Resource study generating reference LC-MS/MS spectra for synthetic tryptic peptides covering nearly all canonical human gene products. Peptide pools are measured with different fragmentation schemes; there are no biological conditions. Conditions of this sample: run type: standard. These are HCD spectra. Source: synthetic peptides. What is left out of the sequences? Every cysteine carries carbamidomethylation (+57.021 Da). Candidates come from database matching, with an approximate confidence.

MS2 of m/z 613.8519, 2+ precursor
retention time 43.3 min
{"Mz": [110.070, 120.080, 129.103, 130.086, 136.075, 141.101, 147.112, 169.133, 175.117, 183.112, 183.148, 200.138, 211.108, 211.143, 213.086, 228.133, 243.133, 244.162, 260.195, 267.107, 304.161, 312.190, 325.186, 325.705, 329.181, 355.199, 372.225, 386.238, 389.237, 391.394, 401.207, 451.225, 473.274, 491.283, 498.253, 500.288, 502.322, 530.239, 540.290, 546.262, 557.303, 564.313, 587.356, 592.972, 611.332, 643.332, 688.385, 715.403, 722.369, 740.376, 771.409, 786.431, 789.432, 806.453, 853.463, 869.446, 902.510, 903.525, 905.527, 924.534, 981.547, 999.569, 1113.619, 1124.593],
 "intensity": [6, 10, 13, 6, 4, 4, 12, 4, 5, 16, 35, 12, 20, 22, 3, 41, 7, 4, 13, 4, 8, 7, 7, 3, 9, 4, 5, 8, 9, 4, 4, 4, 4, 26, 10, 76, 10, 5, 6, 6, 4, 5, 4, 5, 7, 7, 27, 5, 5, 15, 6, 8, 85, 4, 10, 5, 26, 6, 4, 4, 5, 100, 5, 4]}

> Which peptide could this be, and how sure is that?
{"INPLTGEIELK": 0.99}

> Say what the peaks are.
y1 147.112, y2 260.195, y3 389.237, y4 502.322, y6 688.385, y7 789.432, y8 902.510, y9 999.569, y9^2 500.288, y10 1113.619, b2 228.133, b3 325.186, y1-18 129.103, y1-17 130.086, y9-18^2 491.283, b2-17 211.108, a2 200.138, int. PL-28 183.148, int. PL 211.143, int. EI 243.133, int. PLT 312.190, int. PLTGE 498.253

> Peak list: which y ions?
y1, y2, y3, y4, y6, y7, y8, y9 and y10.

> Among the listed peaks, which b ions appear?
b2 and b3.

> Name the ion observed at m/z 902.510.
You are looking at y8 at m/z 902.510, which corresponds to the last 8 residues (LTGEIELK), charge 1+.

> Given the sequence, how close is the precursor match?
The theoretical value, m/z 613.8532, yields a relative error of -2.1 ppm.